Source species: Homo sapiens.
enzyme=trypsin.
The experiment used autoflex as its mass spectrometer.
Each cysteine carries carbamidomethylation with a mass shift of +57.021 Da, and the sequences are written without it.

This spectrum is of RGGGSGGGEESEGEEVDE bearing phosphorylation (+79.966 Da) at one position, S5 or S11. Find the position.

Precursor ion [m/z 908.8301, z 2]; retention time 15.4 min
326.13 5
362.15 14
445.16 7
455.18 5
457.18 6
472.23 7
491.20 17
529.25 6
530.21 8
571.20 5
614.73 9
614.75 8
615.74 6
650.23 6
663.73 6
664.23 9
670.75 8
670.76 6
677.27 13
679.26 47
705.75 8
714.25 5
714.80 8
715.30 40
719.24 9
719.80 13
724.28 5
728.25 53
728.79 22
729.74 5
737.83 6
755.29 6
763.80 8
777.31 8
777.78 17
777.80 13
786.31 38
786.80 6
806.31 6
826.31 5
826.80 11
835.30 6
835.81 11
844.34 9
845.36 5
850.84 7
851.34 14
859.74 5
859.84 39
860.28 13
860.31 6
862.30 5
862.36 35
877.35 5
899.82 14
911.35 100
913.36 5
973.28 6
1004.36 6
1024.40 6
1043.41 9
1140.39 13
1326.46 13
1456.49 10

Modification at S11 explains b6 at 472.23, b9 at 715.30 and b10 at 844.34; modification at S5 does not. The modified site is S11, giving RGGGSGGGEES[+79.9663]EGEEVDE.

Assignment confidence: firm, 99%
Interpreted peaks: 728.25 = b15++, 679.26 = b15-H3PO4++, 715.30 = b9, 859.84 = precursor-H3PO4++, 786.31 = b17-H3PO4++, 728.79 = b16-H3PO4++, 777.78 = b16++, 491.20 = y4, 362.15 = y3, 899.82 = precursor-H2O++, 1140.39 = b12, 1326.46 = b14, 677.27 = y6, 826.80 = b17-NH3++, 719.24 = b15-H2O++, 664.23 = b14++ isotope, 844.34 = b10, 614.75 = b14-H3PO4++, 445.16 = internal EGEE, 472.23 = b6, 529.25 = b7, 457.18 = b11-H3PO4++, 806.31 = y7, 835.30 = b17++, 1004.36 = y9-H3PO4, 663.73 = b14++, 913.36 = b11-H3PO4, 826.31 = b17-H2O++